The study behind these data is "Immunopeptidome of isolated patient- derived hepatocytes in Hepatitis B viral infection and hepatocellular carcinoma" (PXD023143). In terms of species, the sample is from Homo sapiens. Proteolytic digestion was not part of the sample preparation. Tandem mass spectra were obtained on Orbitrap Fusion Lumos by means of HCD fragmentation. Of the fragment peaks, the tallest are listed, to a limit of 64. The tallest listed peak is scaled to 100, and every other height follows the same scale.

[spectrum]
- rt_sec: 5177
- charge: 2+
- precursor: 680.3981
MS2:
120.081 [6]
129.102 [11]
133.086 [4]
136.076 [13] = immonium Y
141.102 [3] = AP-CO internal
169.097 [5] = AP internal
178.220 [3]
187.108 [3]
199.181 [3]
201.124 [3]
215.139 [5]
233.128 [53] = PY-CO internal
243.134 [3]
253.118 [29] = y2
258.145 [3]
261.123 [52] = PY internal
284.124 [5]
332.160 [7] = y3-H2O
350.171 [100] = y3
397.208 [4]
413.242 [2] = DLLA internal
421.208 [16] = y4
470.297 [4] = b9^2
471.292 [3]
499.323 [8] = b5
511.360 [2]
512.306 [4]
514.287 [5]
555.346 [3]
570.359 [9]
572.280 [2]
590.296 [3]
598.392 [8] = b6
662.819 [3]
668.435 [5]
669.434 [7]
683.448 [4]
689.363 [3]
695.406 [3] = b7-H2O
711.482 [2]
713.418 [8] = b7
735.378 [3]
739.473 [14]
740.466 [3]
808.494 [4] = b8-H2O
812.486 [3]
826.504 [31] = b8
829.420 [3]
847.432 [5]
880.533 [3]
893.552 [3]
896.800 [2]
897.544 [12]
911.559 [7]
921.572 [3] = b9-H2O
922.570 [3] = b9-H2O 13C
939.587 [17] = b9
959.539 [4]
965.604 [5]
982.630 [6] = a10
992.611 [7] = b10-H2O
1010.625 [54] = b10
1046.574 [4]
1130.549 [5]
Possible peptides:
  TGIKVVDLLAPYA: 0.99
Modifications: none | Formula: C64H106N14O18 | Precursor error: +0.5 ppm | Matched intensity: 70% | Backbone bonds with an ion: 7 of 12 | Protein match: ATP synthase F(1) complex subunit beta, mitochondrial (ATP5F1B, P06576) | Protein positions: 185-197 | Taxon: Homo sapiens | Neutral mass: 1358.782 Da